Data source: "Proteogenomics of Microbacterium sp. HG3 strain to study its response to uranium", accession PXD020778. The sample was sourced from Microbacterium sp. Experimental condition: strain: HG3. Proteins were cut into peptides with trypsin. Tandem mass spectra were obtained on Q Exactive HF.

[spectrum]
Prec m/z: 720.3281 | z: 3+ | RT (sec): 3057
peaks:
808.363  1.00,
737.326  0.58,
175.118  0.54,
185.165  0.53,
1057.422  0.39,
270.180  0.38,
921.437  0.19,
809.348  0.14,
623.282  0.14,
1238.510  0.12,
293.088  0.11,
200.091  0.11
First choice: YKGLGEM[+15.9949]DAEQLANTTMDR
Posterior probability: 0.90
Modifications: oxidation on M7
Elemental formula: C88H143N25O34S2
Measured neutral mass: 2157.962 Da
Residues the ladder does not order: Y1-Q11, T15-D18
Annotated peaks:
175.118 y1
623.282 y5
737.326 y6
808.363 y7
921.437 y8